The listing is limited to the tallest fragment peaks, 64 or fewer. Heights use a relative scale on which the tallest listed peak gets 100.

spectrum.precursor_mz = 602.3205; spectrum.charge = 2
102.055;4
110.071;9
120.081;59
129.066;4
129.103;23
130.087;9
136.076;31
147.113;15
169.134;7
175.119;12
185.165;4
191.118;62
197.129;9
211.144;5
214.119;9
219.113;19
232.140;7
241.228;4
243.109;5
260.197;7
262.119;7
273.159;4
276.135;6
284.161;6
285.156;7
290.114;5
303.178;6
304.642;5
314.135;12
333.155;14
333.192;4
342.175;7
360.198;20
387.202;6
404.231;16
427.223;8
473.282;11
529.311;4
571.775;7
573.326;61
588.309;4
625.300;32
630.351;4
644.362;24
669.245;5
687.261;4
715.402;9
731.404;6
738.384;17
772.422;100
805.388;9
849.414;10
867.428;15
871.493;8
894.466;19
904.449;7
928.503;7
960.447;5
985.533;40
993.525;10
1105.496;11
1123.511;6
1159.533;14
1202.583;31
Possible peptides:
1. AFGGVGAAPSEIK | confident, 99%
Elemental formula: C54H86N14O17 | Calculated mass: 1202.6295 Da | Precursor mass error: -2.6 ppm | Cleavages seen: 9 of 12 | Precursor neutral mass: 1202.626 Da
Peaks accounted for: {"Imm-E": 102.06, "Imm-F": 120.08, "int GA": 129.07, "y1-H2O": 129.10, "y1-NH3": 130.09, "y1": 147.11, "a2": 191.12, "int GGV": 214.12, "b2": 219.11, "y2": 260.20, "int FGG": 262.12, "b3": 276.14, "int GVGA": 285.16, "int PSE": 314.14, "b4": 333.16, "y5": 573.33, "y6": 644.36, "y7": 715.40, "y8": 772.42, "y9": 871.49, "y10": 928.50, "y11": 985.53}

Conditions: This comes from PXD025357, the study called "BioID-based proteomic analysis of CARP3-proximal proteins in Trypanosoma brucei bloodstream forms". The sample comes from Trypanosoma brucei. The sample: material: cells; time: bloodstream form. Proteins were proteolysed with trypsin. Mass spectrometer used: Q Exactive. These are deconvoluted peaks, so an ion of higher charge, the precursor included, can appear at its 1+ m/z.